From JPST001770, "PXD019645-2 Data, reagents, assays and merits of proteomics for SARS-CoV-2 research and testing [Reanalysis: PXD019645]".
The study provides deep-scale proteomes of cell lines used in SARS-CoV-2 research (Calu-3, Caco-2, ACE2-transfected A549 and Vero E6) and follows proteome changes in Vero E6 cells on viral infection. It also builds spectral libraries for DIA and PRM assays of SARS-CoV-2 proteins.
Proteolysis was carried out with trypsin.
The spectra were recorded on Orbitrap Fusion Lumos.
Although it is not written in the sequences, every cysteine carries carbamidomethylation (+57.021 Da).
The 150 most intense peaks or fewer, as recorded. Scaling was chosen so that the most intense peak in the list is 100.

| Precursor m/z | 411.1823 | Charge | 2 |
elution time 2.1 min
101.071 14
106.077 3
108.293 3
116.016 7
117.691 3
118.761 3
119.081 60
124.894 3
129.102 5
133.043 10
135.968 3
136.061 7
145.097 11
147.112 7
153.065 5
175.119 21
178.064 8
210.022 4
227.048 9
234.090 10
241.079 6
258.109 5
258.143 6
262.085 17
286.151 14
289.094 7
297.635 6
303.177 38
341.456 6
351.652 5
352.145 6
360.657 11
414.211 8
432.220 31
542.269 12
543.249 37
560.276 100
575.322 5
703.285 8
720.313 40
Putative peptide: NM(+15.99)EAGAGR (moderate, 75%)
Fragment matches:
175.119 → y1
303.177 → y3
560.276 → y6
262.085 → b2
286.151 → y3-NH3
414.211 → y5-NH3
542.269 → y6-H2O
543.249 → y6-NH3
234.090 → a2
258.109 → int(EAG)